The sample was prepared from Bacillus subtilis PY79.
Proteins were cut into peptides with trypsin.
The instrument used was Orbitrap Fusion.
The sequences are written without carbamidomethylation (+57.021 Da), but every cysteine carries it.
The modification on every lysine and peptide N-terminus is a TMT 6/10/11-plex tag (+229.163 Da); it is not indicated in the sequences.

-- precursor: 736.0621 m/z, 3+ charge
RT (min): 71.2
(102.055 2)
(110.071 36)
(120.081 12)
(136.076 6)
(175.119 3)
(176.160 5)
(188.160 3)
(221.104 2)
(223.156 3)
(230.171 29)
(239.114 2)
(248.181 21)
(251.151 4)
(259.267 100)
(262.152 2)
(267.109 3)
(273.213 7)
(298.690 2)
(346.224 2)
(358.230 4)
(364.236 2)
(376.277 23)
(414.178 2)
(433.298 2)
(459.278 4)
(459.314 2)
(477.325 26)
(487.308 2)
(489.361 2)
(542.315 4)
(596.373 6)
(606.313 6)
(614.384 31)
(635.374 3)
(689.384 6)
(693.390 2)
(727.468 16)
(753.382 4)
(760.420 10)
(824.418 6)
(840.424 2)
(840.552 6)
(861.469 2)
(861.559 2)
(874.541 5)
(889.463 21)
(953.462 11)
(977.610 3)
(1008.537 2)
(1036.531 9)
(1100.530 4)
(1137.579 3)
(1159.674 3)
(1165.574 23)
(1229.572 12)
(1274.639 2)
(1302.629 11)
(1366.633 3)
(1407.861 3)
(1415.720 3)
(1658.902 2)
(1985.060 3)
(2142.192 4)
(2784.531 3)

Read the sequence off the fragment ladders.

The precursor ion at m/z 736.0621 carries charge 3+, so its neutral mass is 2205.164 Da.

Reading from the C-terminal end, the y series starts at water plus a proton (19.018):
y1 376.277: +357.259 = K(+229.16)
y2 477.325: +101.048 = T
y3 614.384: +137.059 = H
y4 727.468: +113.084 = L/I
y5 840.552: +113.084 = L/I
y6 977.610: +137.058 = H
From the last y ion to the whole peptide (MH+): 1228.56 = a gap, not read here

b-ion series, N-terminus onward, starting at 1.007 (a proton):
b1 358.230: +357.223 = Q with the terminal +229.16
b2 459.278: +101.048 = T
b3 606.313: +147.035 = M(+15.99)
b4 753.382: +147.069 = F
b5 824.418: +71.036 = A
b6 953.462: +129.044 = E
b7 1100.530: +147.068 = F
b8 1229.572: +129.042 = E
b9 1366.633: +137.061 = H

Sequence matched: QTM[Oxidation]FAEFEHLIHTK (theoretical mass 2205.166 Da). These steps cannot tell L from I.

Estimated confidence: confident
Peak identities: 102.055 -> imm E, 110.071 -> imm H, 120.081 -> imm F, 230.171 -> tag ion, 298.690 -> y3-H2O++, 358.230 -> b1, 364.236 -> y4++, 376.277 -> y1, 414.178 -> internal FEH, 459.278 -> b2, 459.314 -> y2-H2O, 477.325 -> y2, 542.315 -> b3-CH4SO, 596.373 -> y3-H2O, 606.313 -> b3, 614.384 -> y3, 689.384 -> b4-CH4SO, 727.468 -> y4, 753.382 -> b4, 760.420 -> b5-CH4SO, 824.418 -> b5, 840.552 -> y5, 889.463 -> b6-CH4SO, 953.462 -> b6, 977.610 -> y6, 1036.531 -> b7-CH4SO, 1100.530 -> b7, 1165.574 -> b8-CH4SO, 1229.572 -> b8, 1302.629 -> b9-CH4SO, 1366.633 -> b9, 1415.720 -> b10-CH4SO